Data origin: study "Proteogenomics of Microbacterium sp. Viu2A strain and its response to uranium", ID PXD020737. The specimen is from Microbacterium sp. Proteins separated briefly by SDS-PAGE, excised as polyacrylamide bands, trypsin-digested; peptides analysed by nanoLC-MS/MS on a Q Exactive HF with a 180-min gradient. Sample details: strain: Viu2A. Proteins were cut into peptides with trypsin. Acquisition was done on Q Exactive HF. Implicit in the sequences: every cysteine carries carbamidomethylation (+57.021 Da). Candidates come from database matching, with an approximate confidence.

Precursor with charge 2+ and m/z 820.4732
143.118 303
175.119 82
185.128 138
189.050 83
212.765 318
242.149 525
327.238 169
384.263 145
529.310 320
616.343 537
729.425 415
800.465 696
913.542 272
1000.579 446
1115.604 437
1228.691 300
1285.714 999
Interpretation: LAGIGLDSLAISPASVR
Probability correct: 99%
Monoisotopic mass: 1638.9305 Da
Precursor error: +0.8 ppm
Cleavages seen: 12 of 16
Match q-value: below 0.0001
Neutral mass: 1638.932 Da
Residues whose order the peaks leave open: L1-A2, P13-V16
Annotation: y1 175.119, b2 185.128, b3 242.149, y5 529.310, y6 616.343, y7 729.425, y8 800.465, y9 913.542, y10 1000.579, y11 1115.604, y12 1228.691, y13 1285.714